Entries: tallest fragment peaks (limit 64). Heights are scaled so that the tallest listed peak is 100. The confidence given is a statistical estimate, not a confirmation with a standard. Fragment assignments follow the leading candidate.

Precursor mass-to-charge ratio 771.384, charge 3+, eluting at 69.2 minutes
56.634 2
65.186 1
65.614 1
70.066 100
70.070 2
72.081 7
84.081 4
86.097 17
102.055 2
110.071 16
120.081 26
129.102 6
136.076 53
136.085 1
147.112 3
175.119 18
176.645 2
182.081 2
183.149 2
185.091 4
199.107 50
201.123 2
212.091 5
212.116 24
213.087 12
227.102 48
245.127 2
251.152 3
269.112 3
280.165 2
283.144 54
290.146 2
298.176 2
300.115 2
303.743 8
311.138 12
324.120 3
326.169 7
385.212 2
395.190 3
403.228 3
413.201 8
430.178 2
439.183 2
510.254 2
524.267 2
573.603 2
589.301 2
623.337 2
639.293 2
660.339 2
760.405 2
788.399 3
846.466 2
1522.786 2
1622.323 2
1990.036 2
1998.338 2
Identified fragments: y_1 = 175.119 | y_2 = 290.146 | y_3 = 403.228 | y_4 = 589.301 | y_5 = 660.339 | y_6 = 788.399 | b_2 = 311.138 | a_2 = 283.144 | SP internal = 185.091 | PE-CO internal = 199.107 | LS internal = 201.123 | PD internal = 213.087 | PE internal = 227.102 | FP internal = 245.127 | IH internal = 251.152 | LSP-H2O internal = 280.165 | LSP internal = 298.176 | PDL internal = 326.169 | PDLS internal = 413.201 | PEPD internal = 439.183 | PDLSP internal = 510.254 | PDLSPI internal = 623.337 | PEPDLS internal = 639.293 | immonium P = 70.066 | immonium L/I = 86.097 | immonium E = 102.055 | immonium H = 110.071 | immonium F = 120.081 | immonium Y = 136.076
Putative peptide: YFPEPDLSPIHIDQAWIDR, probability 0.90
Chemical formula: C108H154N26O31
Calculated mass: 2311.1273 Da
Backbone bonds with an ion: 7 of 18
Protein match: Aspartyl/glutamyl-tRNA(Asn/Gln) amidotransferase subunit B (gatB, A0ABN9YS00)
Species: Fructobacillus tropaeoli
Observed mass: 2311.130 Da
Residues the ladder does not order: Y1-F2, P3-D13

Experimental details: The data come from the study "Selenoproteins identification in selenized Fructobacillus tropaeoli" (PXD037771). This one is from Fructobacillus tropaeoli. The study examines how the lactic acid bacterium Fructobacillus tropaeoli CRL 2034 makes selenoproteins. Cells were grown with 0 or 5 ppm selenium, and their cell-free extracts were separated by size-exclusion chromatography with selenium detection by ICP-MS. The main selenium peak was then digested and analysed by shotgun proteomics. Proteins were proteolysed with trypsin. Fragmentation: HCD; instrument: Q Exactive HF.